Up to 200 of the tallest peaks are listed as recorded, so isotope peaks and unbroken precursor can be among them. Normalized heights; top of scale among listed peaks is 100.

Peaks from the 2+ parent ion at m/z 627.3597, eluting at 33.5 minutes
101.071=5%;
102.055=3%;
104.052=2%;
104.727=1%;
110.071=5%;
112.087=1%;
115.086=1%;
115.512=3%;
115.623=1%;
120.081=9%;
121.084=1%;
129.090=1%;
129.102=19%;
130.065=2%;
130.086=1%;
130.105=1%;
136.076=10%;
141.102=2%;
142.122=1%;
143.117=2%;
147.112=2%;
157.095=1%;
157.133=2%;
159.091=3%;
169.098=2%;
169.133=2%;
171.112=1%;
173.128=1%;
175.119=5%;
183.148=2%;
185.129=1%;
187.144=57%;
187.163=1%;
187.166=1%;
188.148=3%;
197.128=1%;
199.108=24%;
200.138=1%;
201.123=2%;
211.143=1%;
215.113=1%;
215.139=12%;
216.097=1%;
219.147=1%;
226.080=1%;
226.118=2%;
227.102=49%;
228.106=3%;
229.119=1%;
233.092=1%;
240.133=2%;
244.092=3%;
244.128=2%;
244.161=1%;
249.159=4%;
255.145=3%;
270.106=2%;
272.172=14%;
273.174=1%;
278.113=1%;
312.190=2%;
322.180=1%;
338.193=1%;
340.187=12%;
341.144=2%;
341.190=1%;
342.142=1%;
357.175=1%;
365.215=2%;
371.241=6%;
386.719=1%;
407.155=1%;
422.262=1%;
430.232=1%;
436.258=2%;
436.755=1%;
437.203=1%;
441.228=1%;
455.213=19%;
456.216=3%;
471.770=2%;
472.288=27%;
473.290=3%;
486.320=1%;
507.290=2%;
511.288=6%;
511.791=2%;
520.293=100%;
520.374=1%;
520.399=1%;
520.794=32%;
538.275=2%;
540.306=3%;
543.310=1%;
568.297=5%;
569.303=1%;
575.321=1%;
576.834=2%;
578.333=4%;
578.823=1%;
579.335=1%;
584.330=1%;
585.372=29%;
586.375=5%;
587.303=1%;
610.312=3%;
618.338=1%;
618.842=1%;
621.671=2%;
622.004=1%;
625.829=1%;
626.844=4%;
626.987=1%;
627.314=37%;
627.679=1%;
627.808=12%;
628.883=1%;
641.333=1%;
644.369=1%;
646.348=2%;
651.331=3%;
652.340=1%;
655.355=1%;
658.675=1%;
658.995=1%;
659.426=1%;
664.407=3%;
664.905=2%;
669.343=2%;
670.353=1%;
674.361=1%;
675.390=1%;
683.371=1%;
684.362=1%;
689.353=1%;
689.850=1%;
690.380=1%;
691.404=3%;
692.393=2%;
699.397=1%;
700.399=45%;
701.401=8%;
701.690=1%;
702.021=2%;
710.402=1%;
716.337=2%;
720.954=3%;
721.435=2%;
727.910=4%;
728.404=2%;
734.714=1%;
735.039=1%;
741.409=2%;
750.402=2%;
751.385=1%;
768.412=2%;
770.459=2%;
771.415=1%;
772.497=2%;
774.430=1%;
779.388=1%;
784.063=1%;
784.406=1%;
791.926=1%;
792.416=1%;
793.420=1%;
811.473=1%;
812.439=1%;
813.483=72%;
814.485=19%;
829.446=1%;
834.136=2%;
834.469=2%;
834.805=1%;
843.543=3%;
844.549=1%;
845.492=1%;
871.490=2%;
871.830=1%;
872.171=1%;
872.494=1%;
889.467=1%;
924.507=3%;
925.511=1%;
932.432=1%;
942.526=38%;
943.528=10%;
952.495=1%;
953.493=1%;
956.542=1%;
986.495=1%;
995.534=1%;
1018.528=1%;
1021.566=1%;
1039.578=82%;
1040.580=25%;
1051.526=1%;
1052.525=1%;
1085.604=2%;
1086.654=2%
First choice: TLPELDITVPR (0.99)
Bond coverage: 10 of 10
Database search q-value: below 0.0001
Organism: Akkermansia muciniphila
Ions assigned: 175.119 [y1] | 272.172 [y2] | 371.241 [y3] | 472.288 [y4] | 585.372 [y5] | 700.399 [y6] | 813.483 [y7] | 942.526 [y8] | 471.770 [y8++] | 1039.578 [y9] | 520.293 [y9++] | 576.834 [y10++] | 215.139 [b2] | 312.190 [b3] | 669.343 [b6] | 255.145 [y2-NH3] | 683.371 [y6-NH3] | 924.507 [y8-H2O] | 1021.566 [y9-H2O] | 511.288 [y9-H2O++] | 197.128 [b2-H2O] | 651.331 [b6-H2O] | 187.144 [a2] | 173.128 [int(TV-CO)] | 183.148 [int(LP-CO)] | 199.108 [int(PE-CO)] | 201.123 [int(TV)] | 211.143 [int(LP)] | 227.102 [int(PE)] | 229.119 [int(LD)] | 340.187 [int(LPE)] | 455.213 [int(PELD)] | 568.297 [int(PELDI)] | 102.055 [Imm-E] | 112.087 [Imm-R-NH3] | 188.148 [a2 iso1] | 228.106 [int(PE) iso1] | 273.174 [y2 iso1] | 341.190 [int(LPE) iso1] | 456.216 [int(PELD) iso1] | 473.290 [y4 iso1] | 511.791 [y9-H2O++ iso1] | 520.794 [y9++ iso1] | 569.303 [int(PELDI) iso1] | 586.375 [y5 iso1] | 652.340 [b6-H2O iso1] | 670.353 [b6 iso1] | 701.401 [y6 iso1] | 814.485 [y7 iso1] | 925.511 [y8-H2O iso1] | 943.528 [y8 iso1] | 1040.580 [y9 iso1]

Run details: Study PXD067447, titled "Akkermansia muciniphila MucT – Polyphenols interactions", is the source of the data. The sample material stems from Akkermansia muciniphila ATCC BAA-835. Experimental condition: strain: MucT (ATCC BAA-835); material: cells; medium: basal medium; treatment: vehicle control; time: 21 h. Proteolytic enzyme: trypsin. Acquisition: HCD on Orbitrap Exploris 480.